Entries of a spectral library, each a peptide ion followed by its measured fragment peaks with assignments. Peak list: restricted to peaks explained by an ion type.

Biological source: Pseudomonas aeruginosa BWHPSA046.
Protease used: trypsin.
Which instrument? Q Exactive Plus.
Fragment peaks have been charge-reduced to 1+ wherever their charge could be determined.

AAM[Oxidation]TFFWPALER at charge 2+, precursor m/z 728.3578
115.0870	3	a2
120.0816	5	immonium F
141.1023	2	internal PA-CO
143.0817	5	b2
159.0916	6	immonium W
169.0974	3	internal PA
175.1189	11	y1
219.0797	3	internal AM[Oxidation]
221.0955	3	internal M[Oxidation]T-CO
226.1197	4	b3-CH4SO
231.0807	3	internal M[Oxidation]T-H2O
249.0901	6	internal M[Oxidation]T
290.1171	11	b3
302.1176	3	internal AM[Oxidation]T-H2O
304.1627	5	y2
320.1274	2	internal AM[Oxidation]T
373.1523	14	b4-H2O
378.1466	2	internal M[Oxidation]TF-H2O
391.1629	10	b4
396.1579	3	internal M[Oxidation]TF
411.2206	1	internal PALE
417.2461	2	y3
488.2830	3	y4
510.2373	3	a5
520.2215	10	b5-H2O
538.2352	4	b5
543.2279	2	internal M[Oxidation]TFF
568.3110	5	y5-NH3
585.3354	75	y5
621.3046	3	b6-CH4SO
657.3033	2	a6
667.2916	3	b6-H2O
685.2988	2	b6
696.3573	1	prec-CH4SO^2+
753.4075	1	y6-H2O
754.3895	2	y6-NH3
771.4144	62	y6
807.3828	1	b7-CH4SO
853.3681	2	b7-H2O
918.4831	100	y7
1065.5499	40	y8
1166.5980	49	y9
1249.6362	3	y10-CH4SO
Estimated confidence: 99%

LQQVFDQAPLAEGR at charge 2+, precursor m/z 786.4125
120.0814	27	immonium F
175.1191	20	y1
200.1032	9	internal QA
201.0869	10	internal AE
228.1347	16	internal QV
242.1496	27	b2
370.2084	25	b3
412.2192	10	y8-H2O^2+
642.3607	35	y6
841.4628	26	y8
956.4870	17	y9
1103.5468	100	y10
1202.6021	24	y11
Estimated confidence: 99%

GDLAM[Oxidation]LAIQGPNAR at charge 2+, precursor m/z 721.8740
175.1189	43	y1
286.1396	35	b3
299.1706	94	internal IQG
357.1739	17	b4
514.2693	34	y5
642.3314	67	y6
755.4155	100	y7
826.4514	97	y8
939.5364	51	y9
Estimated confidence: 99%

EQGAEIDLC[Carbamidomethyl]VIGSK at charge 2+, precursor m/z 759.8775
129.0658	36	internal GA
129.1022	12	y1-H2O
130.0868	3	y1-NH3
133.0434	4	immonium C(cam)
147.1127	8	y1
201.0862	10	internal AE
230.1137	3	a2
234.1454	5	y2
240.0974	41	b2-H2O
241.0806	10	b2-NH3
258.1080	43	b2
291.1658	44	y3
297.1190	86	b3-H2O
315.1289	7	b3
368.1558	44	b4-H2O
386.1673	3	b4
389.1499	5	internal DLC[Carbamidomethyl]
404.2497	33	y4
488.2167	8	internal DLC[Carbamidomethyl]V
497.1976	26	b5-H2O
503.3195	11	y5
515.2117	4	b5
663.3464	30	y6
725.3110	6	b7-H2O
776.4339	33	y7
873.4461	3	y8-H2O
891.4581	100	y8
1004.5430	80	y9
1115.5767	9	y10-H2O
1133.5834	59	y10
1204.6195	10	y11
1261.6421	80	y12
1371.6938	5	y13-H2O
Estimated confidence: 99%